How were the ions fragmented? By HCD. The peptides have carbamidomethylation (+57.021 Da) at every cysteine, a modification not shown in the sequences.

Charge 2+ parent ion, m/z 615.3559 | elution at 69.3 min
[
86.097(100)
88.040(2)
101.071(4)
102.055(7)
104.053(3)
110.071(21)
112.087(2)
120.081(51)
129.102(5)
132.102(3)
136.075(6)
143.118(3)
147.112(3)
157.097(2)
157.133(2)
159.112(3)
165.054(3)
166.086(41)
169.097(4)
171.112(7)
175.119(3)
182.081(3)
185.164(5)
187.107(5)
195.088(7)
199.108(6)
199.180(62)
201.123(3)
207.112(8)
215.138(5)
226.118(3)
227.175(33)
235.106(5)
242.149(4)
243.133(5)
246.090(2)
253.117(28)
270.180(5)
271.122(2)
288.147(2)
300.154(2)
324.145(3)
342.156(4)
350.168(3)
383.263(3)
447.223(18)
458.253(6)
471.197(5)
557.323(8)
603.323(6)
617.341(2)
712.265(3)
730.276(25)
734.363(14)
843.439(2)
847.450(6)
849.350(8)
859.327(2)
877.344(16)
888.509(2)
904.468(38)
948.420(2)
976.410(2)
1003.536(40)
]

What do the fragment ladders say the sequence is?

The 2+ precursor at m/z 615.3559 corresponds to a neutral mass of 1228.697 Da.

Beginning at water plus a proton (19.018), read the y ions from the C-terminus:
y1 182.081: +163.063 = Y
y2 253.117: +71.036 = A
y3 350.168: +97.051 = P
y4 447.223: +97.055 = P
y5 603.323: +156.100 = R
y6 734.363: +131.040 = M
y7 847.450: +113.087 = L/I
y8 904.468: +57.018 = G
y9 1003.536: +99.068 = V
Last y ion to whole peptide (MH+): 226.17 = a mass that would fit L/I + L/I

b series, read from the N-terminus, beginning at a proton (1.007):
b2 227.175: +226.168 = a mass that would fit L/I + L/I
b? 383.263: +156.088 = possibly R, or G + V

Sequence with mass gaps: [226.168 Da]VGLMRPPAY. I and L are not distinguished.

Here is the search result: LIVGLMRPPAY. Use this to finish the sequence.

- LI: calculated 226.168, observed 226.168
Its calculated mass is 1228.700 Da, and the precursor gives 1228.697.

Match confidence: almost certain
Marked peaks: 86.097: imm L/I, 104.053: imm M, 112.087: imm R-NH3, 129.102: int VG-CO, 136.075: imm Y, 143.118: int GL-CO, 157.097: int VG, 169.097: int PA, 171.112: int GL, 182.081: y1, 199.180: a2, 227.175: b2, 235.106: y2-H2O, 253.117: y2, 270.180: int IVG, 288.147: int MR, 350.168: y3, 383.263: b4, 447.223: y4, 458.253: int GLMR, 603.323: y5, 734.363: y6, 847.450: y7, 904.468: y8, 1003.536: y9